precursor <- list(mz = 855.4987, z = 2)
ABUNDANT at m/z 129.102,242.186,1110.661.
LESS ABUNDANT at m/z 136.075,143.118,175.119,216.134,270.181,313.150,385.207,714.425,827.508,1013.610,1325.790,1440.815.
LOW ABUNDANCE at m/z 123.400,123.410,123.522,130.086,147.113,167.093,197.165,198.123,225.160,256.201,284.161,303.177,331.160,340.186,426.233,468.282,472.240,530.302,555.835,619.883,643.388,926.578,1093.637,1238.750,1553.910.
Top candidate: [+57.0215]-VLDSKPSVLALNIQR
P(correct): 0.85
Next best: n/a
Modified residues: carbamidomethylation on the N-terminus
Chemical formula: C75H132N22O23
Theoretical neutral mass: 1708.9836 Da
Mass error: -0.4 ppm
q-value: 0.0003
Protein's organism: Escherichia coli
Precursor neutral mass: 1708.983 Da
Order taken from the database: N12-I13
Assigned peaks: y10 1110.661 | a1 129.102 | a2 242.186 | b3 385.207 | y13 1440.815 | b2 270.181 | internal SK 216.134 | y7 827.508 | y12 1325.790 | y1 175.119 | internal DSK-H2O 313.150 | y6 714.425 | y9 1013.610 | y11 1238.750 | internal DSK 331.160 | b4 472.240 | internal SK-H2O 198.123 | y8 926.578 | y10-NH3 1093.637 | y14 1553.910 | y5 643.388 | y10^2 555.835 | y11^2 619.883 | y4 530.302 | internal PSVLA 468.282 | internal PSV 284.161 | y2 303.177

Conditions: Species of origin: Escherichia coli. Enzymatic digestion was performed using trypsin. Instrument = Q Exactive; fragmentation = HCD.